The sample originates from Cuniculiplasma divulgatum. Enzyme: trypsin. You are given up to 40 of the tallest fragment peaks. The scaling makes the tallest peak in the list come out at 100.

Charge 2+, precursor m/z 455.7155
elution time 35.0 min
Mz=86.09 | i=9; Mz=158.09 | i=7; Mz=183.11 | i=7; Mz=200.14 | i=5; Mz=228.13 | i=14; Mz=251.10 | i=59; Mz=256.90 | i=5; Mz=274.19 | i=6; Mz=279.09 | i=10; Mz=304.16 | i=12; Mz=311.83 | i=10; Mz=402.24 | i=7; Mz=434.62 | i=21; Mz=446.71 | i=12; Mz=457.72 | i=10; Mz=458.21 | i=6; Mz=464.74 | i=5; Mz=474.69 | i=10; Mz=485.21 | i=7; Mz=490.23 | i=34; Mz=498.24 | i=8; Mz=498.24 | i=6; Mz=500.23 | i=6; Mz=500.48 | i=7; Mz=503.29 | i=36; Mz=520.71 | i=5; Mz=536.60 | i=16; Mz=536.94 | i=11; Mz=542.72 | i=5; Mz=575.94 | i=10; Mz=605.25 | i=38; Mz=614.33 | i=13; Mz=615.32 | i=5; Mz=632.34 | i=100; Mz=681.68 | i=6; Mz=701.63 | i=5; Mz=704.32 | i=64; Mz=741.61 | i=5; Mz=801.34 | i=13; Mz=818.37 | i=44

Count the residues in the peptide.
7 residues in total.

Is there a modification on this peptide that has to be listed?
None.

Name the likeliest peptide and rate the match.
1. DYETQVR | 95%

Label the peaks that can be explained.
632.34: y5+
251.10: a2+
503.29: y4+
614.33: y5-H2O+
446.71: precursor-H2O++
279.09: b2+
402.24: y3+
274.19: y2+
615.32: y5-NH3+

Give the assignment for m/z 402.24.
m/z 402.24 is assigned as y3+, that is, the last 3 residues (QVR), charge 1+.

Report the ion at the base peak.
The signal at m/z 632.34 is annotated y5+: the last 5 residues (ETQVR), charge 1+.

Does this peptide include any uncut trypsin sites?
None.